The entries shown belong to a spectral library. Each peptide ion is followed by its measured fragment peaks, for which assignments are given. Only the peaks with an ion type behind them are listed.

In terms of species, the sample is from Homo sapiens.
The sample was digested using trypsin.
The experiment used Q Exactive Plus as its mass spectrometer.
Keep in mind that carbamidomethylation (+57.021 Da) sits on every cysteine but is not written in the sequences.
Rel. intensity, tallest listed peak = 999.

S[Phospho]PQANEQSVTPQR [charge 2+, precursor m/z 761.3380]
167.081 ... 55 "b2-H3PO4"
175.118 ... 53 "y1"
226.117 ... 38 "internal PQ"
295.139 ... 778 "b3-H3PO4"
366.177 ... 154 "b4-H3PO4"
383.205 ... 58 "y3-NH3"
393.115 ... 114 "b3"
400.229 ... 424 "y3"
501.279 ... 235 "y4"
687.374 ... 213 "y6"
712.349 ... 266 "precursor-H3PO4++"
1058.517 ... 359 "y9"
1129.556 ... 999 "y10"
ID confidence: almost certain

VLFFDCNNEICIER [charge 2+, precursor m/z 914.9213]
120.081 ... 999 "F immonium"
175.119 ... 223 "y1"
185.164 ... 484 "a2"
213.159 ... 713 "b2"
304.160 ... 208 "y2"
360.227 ... 119 "b3"
417.244 ... 129 "y3"
577.274 ... 797 "y4"
690.357 ... 447 "y5"
819.400 ... 217 "y6"
933.437 ... 193 "y7"
1322.541 ... 589 "y10"
ID confidence: almost certain